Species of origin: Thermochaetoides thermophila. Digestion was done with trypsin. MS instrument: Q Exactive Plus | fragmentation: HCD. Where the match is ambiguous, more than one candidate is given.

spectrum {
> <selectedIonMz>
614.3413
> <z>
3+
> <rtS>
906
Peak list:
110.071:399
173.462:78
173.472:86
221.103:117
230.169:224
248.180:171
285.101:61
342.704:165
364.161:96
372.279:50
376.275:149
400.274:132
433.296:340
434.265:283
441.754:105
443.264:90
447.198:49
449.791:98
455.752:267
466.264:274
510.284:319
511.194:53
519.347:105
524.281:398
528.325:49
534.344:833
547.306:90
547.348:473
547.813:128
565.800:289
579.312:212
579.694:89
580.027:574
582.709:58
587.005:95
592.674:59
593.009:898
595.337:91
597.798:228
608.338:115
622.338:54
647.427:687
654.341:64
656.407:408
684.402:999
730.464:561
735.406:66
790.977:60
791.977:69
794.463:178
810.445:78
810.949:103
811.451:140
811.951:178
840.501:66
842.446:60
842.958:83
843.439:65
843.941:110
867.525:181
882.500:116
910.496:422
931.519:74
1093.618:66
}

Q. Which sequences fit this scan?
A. (tmt)-GLFHPEHM(ox)ITGK(tmt) [0.99]

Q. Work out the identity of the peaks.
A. 110.071 (immonium H) | 230.169 (intact tag) | 285.101 (internal HM(ox)) | 342.704 (b4^2) | 364.161 (internal HPE) | 372.279 (a2) | 376.275 (y1) | 400.274 (b2) | 433.296 (y2) | 434.265 (y6-64^2) | 455.752 (b6^2) | 466.264 (y6^2) | 511.194 (internal PEHM(ox)) | 519.347 (a3) | 524.281 (b7^2) | 534.344 (y3) | 547.348 (b3) | 579.312 (y8^2) | 593.009 (precursor-64^3) | 597.798 (b8^2) | 608.338 (precursor-18^3) | 647.427 (y4) | 654.341 (b9^2) | 656.407 (a4) | 684.402 (b4) | 730.464 (y5-64) | 794.463 (y5) | 867.525 (y6-64) | 882.500 (a6) | 910.496 (b6) | 931.519 (y6) | 1093.618 (y8-64)

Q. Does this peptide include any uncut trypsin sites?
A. Zero missed sites.

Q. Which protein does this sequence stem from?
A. Tubulin alpha chain (CTHT_0015250, G0S1Y1, Chaetomium thermophilum), residues 85 to 96.